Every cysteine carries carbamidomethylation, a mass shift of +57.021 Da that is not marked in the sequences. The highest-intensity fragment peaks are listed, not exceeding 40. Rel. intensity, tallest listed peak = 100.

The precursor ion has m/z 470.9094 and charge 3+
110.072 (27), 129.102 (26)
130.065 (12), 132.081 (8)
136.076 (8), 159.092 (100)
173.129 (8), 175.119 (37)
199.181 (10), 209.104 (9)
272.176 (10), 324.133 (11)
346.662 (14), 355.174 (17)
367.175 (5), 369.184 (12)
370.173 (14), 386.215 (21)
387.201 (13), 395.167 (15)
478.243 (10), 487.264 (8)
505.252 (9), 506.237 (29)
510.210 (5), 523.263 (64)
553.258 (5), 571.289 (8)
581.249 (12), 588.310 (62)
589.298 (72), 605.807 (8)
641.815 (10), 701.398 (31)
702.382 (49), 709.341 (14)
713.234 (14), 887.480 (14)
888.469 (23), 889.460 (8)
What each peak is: 159.092 is immonium W; 589.298 is y5; 523.263 is b5; 702.382 is y6; 175.119 is y1; 506.237 is b5-NH3; 110.072 is immonium H; 888.469 is y7; 355.174 is b6(2+); 395.167 is internal-ADAH; 370.173 is y3-NH3; 346.662 is b6-NH3(2+); 709.341 is b6; 387.201 is y3; 324.133 is internal-DAH; 641.815 is y11(2+); 209.104 is internal-AH; 505.252 is b5-H2O; 571.289 is y5-H2O; 510.210 is internal-DAHW
Best match: KADAHWITTPN(deam)R
Reliability: 98%
Also possible: none in contention
PTMs: deamidation on N11
Taxon: Homo sapiens
Neutral mass: 1409.706 Da
Order not fixed by the main ion series: A2-H5, P10-N11

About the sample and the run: The specimen is from Homo sapiens. Enzyme: trypsin. The spectra were recorded with HCD fragmentation.